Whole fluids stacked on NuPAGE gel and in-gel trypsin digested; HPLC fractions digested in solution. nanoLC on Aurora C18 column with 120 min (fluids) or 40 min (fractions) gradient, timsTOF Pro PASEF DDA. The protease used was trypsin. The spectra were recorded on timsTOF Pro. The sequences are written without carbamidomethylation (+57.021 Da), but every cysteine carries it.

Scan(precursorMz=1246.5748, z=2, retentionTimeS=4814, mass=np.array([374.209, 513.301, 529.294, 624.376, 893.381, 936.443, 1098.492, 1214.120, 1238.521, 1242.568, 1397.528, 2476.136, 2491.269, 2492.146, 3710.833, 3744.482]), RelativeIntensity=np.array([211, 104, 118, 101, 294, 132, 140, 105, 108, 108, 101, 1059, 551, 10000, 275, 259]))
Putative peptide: QGLLTGVLANQWVDDSGCGDSSGR 60%
Matched peaks: 2492.146 [precursor]; 513.301 [b5]; 1397.528 [y13]